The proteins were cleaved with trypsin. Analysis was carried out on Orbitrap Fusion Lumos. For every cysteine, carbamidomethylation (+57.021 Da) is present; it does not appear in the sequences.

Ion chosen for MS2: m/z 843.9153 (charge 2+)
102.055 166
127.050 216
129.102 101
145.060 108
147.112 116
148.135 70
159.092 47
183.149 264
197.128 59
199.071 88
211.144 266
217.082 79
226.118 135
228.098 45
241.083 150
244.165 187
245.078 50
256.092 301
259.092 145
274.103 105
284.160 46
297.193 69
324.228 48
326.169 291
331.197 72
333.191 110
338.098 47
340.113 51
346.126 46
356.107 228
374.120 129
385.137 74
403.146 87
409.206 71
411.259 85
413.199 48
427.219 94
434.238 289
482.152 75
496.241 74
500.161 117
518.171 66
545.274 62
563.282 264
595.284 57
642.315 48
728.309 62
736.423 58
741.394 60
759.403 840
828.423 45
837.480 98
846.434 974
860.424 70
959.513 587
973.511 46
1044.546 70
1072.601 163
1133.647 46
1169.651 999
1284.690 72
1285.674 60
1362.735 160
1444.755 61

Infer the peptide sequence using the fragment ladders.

For precursor m/z 843.9153 and charge 2+: neutral mass 1685.816 Da.

y ions, from the C-terminus, starting at water plus a proton (19.018):
y1 147.112: +128.094 = K
y2 333.191: +186.079 = W
y3 434.238: +101.047 = T
y4 563.282: +129.044 = E
y6 759.403: +196.121 = a gap consistent with P + V
y7 846.434: +87.031 = S
y8 959.513: +113.079 = L/I
y9 1072.601: +113.088 = L/I
y10 1169.651: +97.050 = P
y11 1284.690: +115.039 = D
Subtract the last y ion from the whole peptide (MH+): 402.13 = residues left unassigned

From the N-terminus, the b series, with one proton (1.007) as its origin:
b2 145.060: +144.053 = a gap consistent with G + S
b3 274.103: +129.043 = E
b4 403.146: +129.043 = E
b5 518.171: +115.025 = D
b7 728.309: +210.138 = a gap consistent with L/I + P

Result: [144.053]EEDPLLS[196.121]ETWK, incomplete where a mass is shown. L is written for L/I.

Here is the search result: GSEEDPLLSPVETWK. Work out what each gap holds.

GS accounts for the 144.053 gap (calc. 144.053).
PV accounts for the 196.121 gap (calc. 196.121).
The peptide's calculated mass is 1685.815 Da.

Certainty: secure, 99%
Marked peaks: 147.112 (y1) | 333.191 (y2) | 434.238 (y3) | 563.282 (y4) | 759.403 (y6) | 846.434 (y7) | 959.513 (y8) | 1072.601 (y9) | 1169.651 (y10) | 1284.690 (y11) | 145.060 (b2) | 274.103 (b3) | 403.146 (b4) | 518.171 (b5) | 728.309 (b7) | 129.102 (y1-H2O) | 545.274 (y4-H2O) | 741.394 (y6-H2O) | 828.423 (y7-H2O) | 127.050 (b2-H2O) | 256.092 (b3-H2O) | 385.137 (b4-H2O) | 500.161 (b5-H2O) | 183.149 (internal PL-CO) | 197.128 (internal PV) | 199.071 (internal SE-H2O) | 211.144 (internal PL) | 217.082 (internal SE) | 241.083 (internal EE-H2O) | 245.078 (internal ED) | 259.092 (internal EE) | 284.160 (internal SPV) | 324.228 (internal PLL) | 326.169 (internal DPL) | 346.126 (internal SEE) | 356.107 (internal EED-H2O) | 374.120 (internal EED) | 411.259 (internal PLLS) | 413.199 (internal SPVE) | 427.219 (internal PVET) | 102.055 (imm(E)) | 159.092 (imm(W))